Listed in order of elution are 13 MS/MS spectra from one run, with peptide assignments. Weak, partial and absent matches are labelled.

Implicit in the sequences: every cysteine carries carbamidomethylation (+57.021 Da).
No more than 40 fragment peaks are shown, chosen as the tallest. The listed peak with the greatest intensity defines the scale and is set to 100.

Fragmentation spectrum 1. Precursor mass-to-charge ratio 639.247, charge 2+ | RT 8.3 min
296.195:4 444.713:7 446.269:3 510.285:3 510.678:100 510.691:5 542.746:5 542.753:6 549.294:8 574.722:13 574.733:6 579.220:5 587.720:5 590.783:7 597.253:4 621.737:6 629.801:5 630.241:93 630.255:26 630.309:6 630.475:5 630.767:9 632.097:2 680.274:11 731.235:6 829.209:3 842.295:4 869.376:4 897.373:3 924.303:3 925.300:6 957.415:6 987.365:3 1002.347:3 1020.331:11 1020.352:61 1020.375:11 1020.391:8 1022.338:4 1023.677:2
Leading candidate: EKPY[Phospho]TCEDR (confident)
Ion assignments: y7++ 510.678, y8++ 574.722, y4+ 579.220, prec-H2O++ 630.241, y5+ 680.274, y7-H2O+ 1002.347, y7+ 1020.352

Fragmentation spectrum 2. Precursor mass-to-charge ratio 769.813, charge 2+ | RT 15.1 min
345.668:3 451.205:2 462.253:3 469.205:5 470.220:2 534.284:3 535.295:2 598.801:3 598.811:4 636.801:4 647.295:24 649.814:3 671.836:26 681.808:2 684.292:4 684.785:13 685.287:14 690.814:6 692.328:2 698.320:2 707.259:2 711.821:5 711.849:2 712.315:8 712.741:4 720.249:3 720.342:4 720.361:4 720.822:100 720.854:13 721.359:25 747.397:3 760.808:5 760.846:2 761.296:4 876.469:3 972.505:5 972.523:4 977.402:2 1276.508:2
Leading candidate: RT[Phospho]LSNES[Phospho]EESVK (doubtful); or RT[Phospho]LS[Phospho]NESEESVK (doubtful); or RTLS[Phospho]NES[Phospho]EESVK (doubtful)
The doubt is over which residue is modified.
Ion assignments (top candidate): b3+ 451.205, y4+ 462.253, prec-H3PO4++ 720.822, prec-H2O++ 760.808, prec-NH3++ 761.296

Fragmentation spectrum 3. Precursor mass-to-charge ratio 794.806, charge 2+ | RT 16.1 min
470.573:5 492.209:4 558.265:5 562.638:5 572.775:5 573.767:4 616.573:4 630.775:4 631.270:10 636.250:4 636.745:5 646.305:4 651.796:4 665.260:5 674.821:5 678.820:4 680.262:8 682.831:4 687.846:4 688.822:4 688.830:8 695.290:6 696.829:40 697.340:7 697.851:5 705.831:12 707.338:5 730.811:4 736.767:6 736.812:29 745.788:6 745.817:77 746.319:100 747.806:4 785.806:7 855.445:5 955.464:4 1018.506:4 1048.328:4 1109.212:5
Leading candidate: TESGY[Phospho]GSES[Phospho]SLRR (doubtful); or TESGY[Phospho]GSESS[Phospho]LRR (doubtful); or TESGY[Phospho]GS[Phospho]ESSLRR (doubtful); or TESGYGSES[Phospho]S[Phospho]LRR (doubtful)
The doubt is over which residue is modified.
Ion assignments (top candidate): y11-H3PO4++ 630.775, y10++ 636.250, y10++ M+1 636.745, y12-H3PO4++ 695.290, prec-H3PO4++ 745.817, prec-H3PO4++ M+1 746.319, prec-H2O++ 785.806

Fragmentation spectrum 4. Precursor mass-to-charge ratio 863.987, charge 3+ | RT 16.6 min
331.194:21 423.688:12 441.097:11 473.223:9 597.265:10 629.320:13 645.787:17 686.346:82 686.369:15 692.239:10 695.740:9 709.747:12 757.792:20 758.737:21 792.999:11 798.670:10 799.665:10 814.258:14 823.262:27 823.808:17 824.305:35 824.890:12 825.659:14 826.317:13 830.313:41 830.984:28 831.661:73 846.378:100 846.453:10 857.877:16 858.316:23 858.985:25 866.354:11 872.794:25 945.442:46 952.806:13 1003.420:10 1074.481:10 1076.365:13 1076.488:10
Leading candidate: HT[Phospho]PNTSDNEGS[Phospho]DTEVCGPNSPSK (tentative); or HTPNTS[Phospho]DNEGS[Phospho]DTEVCGPNSPSK (doubtful); or HTPNT[Phospho]SDNEGS[Phospho]DTEVCGPNSPSK (doubtful)
The doubt is over which residue is modified.
Ion assignments (top candidate): y3+ 331.194, y8++ 423.688, GS[Phospho]DT internal 441.097, y9++ 473.223, y6+ 629.320, y12++ 645.787, y7+ 686.346, b13-H3PO4++ 709.747, y14++ 757.792, b13++ 758.737, b14-H2O++ 814.258, b14++ 823.262, b15-H3PO4++ 823.808, y8+ 846.378, prec-NH3+++ 858.316, b15++ 872.794, y9+ 945.442, b16++ 952.806, y10+ 1074.481, b9+ 1076.365

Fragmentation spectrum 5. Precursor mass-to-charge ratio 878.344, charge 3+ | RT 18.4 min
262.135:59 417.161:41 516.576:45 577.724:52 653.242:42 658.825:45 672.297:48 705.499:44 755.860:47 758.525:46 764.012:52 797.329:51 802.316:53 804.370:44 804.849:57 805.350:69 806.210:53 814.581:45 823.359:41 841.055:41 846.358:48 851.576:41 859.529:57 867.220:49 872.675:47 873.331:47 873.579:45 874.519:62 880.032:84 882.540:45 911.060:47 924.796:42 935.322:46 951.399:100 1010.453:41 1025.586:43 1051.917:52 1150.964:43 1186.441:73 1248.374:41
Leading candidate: DEATDGGGDNKEGEDSS[Phospho]VIHYDDK (doubtful); or DEATDGGGDNKEGEDSSVIHY[Phospho]DDK (doubtful); or DEATDGGGDNKEGEDS[Phospho]SVIHYDDK (doubtful)
The doubt is over which residue is modified.
Ion assignments (top candidate): y2+ 262.135, b4+ 417.161, prec-NH3+++ 872.675, b18-H3PO4++ 873.331, y21-NH3++ 1150.964, b22++ 1186.441

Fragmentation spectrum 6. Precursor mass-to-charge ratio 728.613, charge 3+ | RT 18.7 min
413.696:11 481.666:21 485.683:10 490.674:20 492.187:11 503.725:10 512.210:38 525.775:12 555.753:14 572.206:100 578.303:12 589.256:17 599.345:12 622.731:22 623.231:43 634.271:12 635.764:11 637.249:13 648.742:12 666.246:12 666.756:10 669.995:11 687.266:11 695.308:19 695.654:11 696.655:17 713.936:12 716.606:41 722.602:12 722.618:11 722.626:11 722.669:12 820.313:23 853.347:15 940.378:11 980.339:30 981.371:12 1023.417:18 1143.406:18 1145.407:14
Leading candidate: TTRT[Phospho]PDTSTYCY[Phospho]ETAEK (leaning); or TT[Phospho]RTPDTSTYCY[Phospho]ETAEK (doubtful); or T[Phospho]TRTPDTSTYCY[Phospho]ETAEK (doubtful)
The doubt is over which residue is modified.
Ion assignments (top candidate): y7-H2O++ 481.666, y7++ 490.674, b9-H2O++ 512.210, y8++ 572.206, y9++ 622.731, y10++ 666.246, prec-H2O+++ 722.602, y6+ 820.313, b7+ 853.347, b8+ 940.378, y7+ 980.339, b9-H2O+ 1023.417, y8+ 1143.406

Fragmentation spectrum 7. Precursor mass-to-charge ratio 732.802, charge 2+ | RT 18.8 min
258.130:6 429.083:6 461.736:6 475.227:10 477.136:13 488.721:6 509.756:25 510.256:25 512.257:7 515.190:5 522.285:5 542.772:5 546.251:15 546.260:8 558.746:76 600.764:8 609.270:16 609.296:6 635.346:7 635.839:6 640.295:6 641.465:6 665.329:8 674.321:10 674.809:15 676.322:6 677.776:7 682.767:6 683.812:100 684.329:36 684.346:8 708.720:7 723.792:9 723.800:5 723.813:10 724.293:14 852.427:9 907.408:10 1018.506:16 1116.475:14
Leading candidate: SCTPS[Phospho]PDQISHR (fairly confident)
Ion assignments: PS[Phospho]PD internal 477.136, y9-H3PO4++ 509.756, y9-H3PO4++ M+1 510.256, b5-H3PO4+ 515.190, y9++ 558.746, y10-NH3++ 600.764, y10++ 609.270, y11-H3PO4++ 640.295, prec-H3PO4++ 683.812, prec-H2O++ 723.792, prec-NH3++ 724.293, y7+ 852.427, y9-H3PO4+ 1018.506, y9+ 1116.475

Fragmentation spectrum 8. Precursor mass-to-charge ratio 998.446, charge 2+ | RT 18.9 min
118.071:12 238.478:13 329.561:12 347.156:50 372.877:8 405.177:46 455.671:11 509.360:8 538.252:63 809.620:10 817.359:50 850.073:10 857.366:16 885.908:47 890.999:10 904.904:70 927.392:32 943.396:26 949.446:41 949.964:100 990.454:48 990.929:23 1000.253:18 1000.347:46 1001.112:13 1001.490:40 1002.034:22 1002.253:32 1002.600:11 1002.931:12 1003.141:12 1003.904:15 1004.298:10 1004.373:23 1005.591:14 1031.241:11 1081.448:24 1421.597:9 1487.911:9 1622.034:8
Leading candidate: TSSAQVEGGVHSLHS[Phospho]YEK (doubtful); or TSSAQVEGGVHSLHSY[Phospho]EK (doubtful); or TSSAQVEGGVHS[Phospho]LHSYEK (doubtful)
The doubt is over which residue is modified.
Ion assignments (top candidate): b4+ 347.156, b9+ 817.359, y7+ 943.396, prec-H3PO4++ 949.446

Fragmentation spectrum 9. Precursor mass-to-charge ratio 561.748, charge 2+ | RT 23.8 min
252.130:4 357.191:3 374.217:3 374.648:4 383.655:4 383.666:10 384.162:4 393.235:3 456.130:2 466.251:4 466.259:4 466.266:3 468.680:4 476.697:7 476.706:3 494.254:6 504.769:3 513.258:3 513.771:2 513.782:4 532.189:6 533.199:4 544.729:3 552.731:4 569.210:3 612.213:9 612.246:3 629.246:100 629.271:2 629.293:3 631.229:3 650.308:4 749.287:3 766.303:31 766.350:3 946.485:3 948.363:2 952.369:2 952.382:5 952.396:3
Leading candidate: GLWHPY[Phospho]NR (confident)
Ion assignments: b3+ 357.191, y5++ 383.655, a4+ 466.259, y6++ 476.697, b4+ 494.254, y3+ 532.189, y4-NH3+ 612.213, y4+ 629.246, y5-NH3+ 749.287, y5+ 766.303, b7+ 948.363, y6+ 952.382

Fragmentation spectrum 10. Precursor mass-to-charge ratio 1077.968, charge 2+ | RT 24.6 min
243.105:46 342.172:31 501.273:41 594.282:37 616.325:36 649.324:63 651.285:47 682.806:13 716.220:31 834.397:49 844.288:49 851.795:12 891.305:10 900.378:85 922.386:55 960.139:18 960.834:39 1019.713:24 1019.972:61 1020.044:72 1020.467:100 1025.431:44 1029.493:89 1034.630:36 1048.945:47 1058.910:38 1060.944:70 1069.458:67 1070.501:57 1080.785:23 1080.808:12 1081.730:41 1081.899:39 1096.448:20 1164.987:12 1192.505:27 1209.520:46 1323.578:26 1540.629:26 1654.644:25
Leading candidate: NQVVSSTNGELNT[Phospho]DDPTAGR (tentative)
Ion assignments: b2+ 243.105, b3+ 342.172, y5+ 501.273, prec-NH3++ 1069.458, y14+ 1540.629, b15+ 1654.644

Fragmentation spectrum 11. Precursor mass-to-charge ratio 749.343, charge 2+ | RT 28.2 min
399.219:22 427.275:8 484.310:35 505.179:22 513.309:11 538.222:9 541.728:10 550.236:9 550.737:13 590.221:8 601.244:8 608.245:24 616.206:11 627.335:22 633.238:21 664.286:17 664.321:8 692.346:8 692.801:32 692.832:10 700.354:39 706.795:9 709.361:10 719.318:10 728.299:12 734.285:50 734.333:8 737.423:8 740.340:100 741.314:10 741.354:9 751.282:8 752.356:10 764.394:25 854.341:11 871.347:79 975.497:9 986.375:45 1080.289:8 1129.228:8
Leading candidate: IGIDIDHTQSY[Phospho]R (confident)
Ion assignments: b4+ 399.219, y3+ 505.179, y8-NH3++ 541.728, y8++ 550.236, y4-NH3+ 616.206, b6+ 627.335, y4+ 633.238, y10++ 664.286, y11++ 692.801, prec-H3PO4++ 700.354, y5+ 734.285, prec-H2O++ 740.340, b7+ 764.394, y6+ 871.347, b9-H2O+ 975.497, y7+ 986.375

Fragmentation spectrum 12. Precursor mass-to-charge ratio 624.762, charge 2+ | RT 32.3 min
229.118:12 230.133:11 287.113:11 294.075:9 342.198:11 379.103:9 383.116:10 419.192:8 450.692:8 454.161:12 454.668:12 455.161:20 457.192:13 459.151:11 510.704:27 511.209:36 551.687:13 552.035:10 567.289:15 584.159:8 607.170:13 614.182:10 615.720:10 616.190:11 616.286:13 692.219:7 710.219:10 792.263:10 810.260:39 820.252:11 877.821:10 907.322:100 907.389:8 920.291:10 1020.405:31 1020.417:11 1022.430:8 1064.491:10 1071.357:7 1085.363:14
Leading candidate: VELPTCMY[Phospho]R (fairly confident)
Ion assignments: b2+ 229.118, b3+ 342.198, y6++ 454.161, y7++ 510.704, y5-H2O+ 792.263, y5+ 810.260, y6+ 907.322, y7+ 1020.405

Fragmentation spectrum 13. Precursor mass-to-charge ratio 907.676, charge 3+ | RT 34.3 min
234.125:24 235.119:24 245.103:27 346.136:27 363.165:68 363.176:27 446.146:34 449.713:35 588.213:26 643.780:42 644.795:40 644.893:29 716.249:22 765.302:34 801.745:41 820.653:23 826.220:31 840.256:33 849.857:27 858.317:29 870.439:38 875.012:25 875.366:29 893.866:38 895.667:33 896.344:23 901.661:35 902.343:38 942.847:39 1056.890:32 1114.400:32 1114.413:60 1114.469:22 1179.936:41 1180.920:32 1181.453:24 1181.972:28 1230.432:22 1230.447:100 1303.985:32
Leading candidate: NFTMDTESSVY[Phospho]NFEGEDY[Phospho]REK (tentative); or NFTMDTESS[Phospho]VY[Phospho]NFEGEDYREK (doubtful); or NFTMDTES[Phospho]SVY[Phospho]NFEGEDYREK (doubtful); or NFTMDTESS[Phospho]VYNFEGEDY[Phospho]REK (doubtful)
The doubt is over which residue is modified.
Ion assignments (top candidate): a2+ 234.125, b3-NH3+ 346.136, b3+ 363.165, prec-H3PO4+++ 875.012, prec-H2O+++ 901.661, y6-NH3+ 902.343, y16++ 1056.890, y17++ 1114.413, y18++ 1179.936, y19++ 1230.447, y20++ 1303.985

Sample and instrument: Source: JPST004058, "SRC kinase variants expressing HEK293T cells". The sample was obtained from Homo sapiens. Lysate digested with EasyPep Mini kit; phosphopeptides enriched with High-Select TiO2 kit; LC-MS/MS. The sample: strain: HEK293T; material: cell lysate; extract: TiO2 phosphopeptide enrichment. Protease: trypsin.